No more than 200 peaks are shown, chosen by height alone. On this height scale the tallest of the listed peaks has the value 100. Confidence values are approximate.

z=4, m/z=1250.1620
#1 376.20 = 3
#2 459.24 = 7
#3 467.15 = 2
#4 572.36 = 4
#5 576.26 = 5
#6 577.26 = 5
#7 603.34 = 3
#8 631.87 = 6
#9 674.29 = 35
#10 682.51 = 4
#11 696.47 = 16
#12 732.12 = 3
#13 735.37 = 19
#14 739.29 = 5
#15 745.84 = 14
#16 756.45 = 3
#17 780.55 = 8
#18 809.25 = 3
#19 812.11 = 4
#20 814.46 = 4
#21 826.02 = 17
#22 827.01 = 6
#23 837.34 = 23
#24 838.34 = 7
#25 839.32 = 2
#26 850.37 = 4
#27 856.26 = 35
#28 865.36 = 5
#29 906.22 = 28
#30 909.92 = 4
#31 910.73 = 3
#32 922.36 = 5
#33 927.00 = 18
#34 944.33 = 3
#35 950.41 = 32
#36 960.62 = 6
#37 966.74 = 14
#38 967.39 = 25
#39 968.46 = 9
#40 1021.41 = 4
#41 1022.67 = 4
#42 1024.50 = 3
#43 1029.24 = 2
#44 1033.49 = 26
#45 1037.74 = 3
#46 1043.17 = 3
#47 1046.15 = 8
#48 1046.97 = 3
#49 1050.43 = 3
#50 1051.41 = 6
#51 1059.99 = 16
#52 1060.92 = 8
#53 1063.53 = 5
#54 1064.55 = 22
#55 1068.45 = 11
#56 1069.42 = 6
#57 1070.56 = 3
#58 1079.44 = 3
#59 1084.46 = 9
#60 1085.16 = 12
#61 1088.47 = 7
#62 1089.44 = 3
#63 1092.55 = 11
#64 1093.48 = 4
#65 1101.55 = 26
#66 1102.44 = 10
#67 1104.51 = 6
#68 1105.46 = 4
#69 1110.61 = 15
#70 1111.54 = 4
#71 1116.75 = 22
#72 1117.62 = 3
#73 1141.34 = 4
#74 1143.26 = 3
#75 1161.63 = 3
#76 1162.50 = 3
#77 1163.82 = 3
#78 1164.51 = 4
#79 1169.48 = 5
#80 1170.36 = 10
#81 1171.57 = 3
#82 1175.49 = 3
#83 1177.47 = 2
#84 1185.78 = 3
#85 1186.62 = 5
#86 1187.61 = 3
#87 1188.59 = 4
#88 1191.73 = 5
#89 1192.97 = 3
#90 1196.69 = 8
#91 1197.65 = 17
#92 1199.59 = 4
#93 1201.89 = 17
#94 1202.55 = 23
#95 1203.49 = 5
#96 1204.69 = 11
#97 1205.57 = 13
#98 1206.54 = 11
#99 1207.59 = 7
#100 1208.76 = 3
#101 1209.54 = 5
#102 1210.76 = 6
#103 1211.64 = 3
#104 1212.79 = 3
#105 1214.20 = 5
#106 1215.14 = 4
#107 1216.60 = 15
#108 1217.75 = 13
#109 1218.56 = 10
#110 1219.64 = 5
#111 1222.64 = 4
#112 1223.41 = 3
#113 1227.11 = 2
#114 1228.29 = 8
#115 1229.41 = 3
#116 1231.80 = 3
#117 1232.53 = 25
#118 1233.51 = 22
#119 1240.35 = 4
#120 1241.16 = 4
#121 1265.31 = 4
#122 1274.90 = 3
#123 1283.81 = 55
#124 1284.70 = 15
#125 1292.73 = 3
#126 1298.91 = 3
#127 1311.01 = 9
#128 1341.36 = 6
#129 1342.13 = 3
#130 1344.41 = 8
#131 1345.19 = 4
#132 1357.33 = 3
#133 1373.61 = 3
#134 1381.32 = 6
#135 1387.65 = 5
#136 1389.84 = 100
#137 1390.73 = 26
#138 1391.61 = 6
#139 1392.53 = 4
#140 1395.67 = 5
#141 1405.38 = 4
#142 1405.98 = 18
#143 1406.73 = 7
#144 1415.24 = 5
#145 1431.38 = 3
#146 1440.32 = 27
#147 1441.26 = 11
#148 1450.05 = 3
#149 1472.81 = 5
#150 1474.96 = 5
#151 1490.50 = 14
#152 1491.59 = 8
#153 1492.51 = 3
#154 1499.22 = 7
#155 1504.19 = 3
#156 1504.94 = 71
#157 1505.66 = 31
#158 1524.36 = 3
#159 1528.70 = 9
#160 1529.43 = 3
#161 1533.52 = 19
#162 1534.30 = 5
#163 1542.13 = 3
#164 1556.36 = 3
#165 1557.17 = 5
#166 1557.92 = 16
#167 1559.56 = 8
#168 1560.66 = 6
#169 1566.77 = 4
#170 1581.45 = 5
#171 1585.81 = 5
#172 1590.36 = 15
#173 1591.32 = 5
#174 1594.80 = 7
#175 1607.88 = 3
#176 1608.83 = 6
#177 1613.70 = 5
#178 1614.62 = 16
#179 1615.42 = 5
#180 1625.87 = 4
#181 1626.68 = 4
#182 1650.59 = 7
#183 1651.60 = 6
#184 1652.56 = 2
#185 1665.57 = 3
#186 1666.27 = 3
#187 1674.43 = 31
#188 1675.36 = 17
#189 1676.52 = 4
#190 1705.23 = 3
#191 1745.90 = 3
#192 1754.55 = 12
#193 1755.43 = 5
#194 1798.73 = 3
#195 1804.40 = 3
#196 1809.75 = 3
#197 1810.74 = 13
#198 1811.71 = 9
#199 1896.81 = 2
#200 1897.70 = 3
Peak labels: 376.20 -> y1, 814.46 -> y4, 906.22 -> y12(2+), 1389.84 -> y19(2+), 927.00 -> y19(3+), 1440.32 -> y20(2+), 1533.52 -> y21(2+), 1590.36 -> y22(2+), 1674.43 -> y24(2+), 1116.75 -> y24(3+), 1754.55 -> y25(2+), 1311.01 -> y29(3+), 576.26 -> b3, 1068.45 -> b7, 1205.57 -> b8, 696.47 -> b10(2+), 745.84 -> b11(2+), 826.02 -> b12(2+), 1059.99 -> b16(2+), 1110.61 -> b17(2+), 1216.60 -> b19(2+), 950.41 -> b6-17, 967.39 -> b6 or b15(2+), 1084.46 -> y23(3+) or y13(2+), 1283.81 -> y17(2+) or y6-17, 1069.42 -> b7 13C, 1206.54 -> b8 13C
Leading candidate: [TMT6plex]-AFQYVETHGEVC[Carbamidomethyl]PANWTPDSPTIK[TMT6plex]PSPAASK[TMT6plex]EYFQK[TMT6plex] (99%)
Modified residues: a TMT 6/10/11-plex tag on the N-terminus, carbamidomethylation on C12, a TMT 6/10/11-plex tag on K24, a TMT 6/10/11-plex tag on K31 and a TMT 6/10/11-plex tag on K36; Calculated monoisotopic mass: 4996.5881 Da; Mass error: +6.2 ppm; Share of listed intensity explained: 31%; Bonds covered: 14 of 35; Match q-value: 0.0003; Protein: Thioredoxin-dependent peroxide reductase, mitochondrial (PRDX3, P30048); Position in protein: 218-253; Organism: Homo sapiens; Measured neutral mass: 4996.619 Da; Residues the ladder does not order: A1-Q3, Y4-T7, G9-E10, P13-A14, P18-D19, S20-K24, P25-E32, Y33-Q35

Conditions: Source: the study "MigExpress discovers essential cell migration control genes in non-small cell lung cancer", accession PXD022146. The specimen is from Homo sapiens. Recorded for this sample: material: cultured cells (cell lysate); medium: RPMI with 10% FBS. Enzyme: trypsin. Tandem mass spectra were obtained on Orbitrap Fusion Lumos by means of CID fragmentation. The fragment scans are low resolution (about ±0.5 m/z).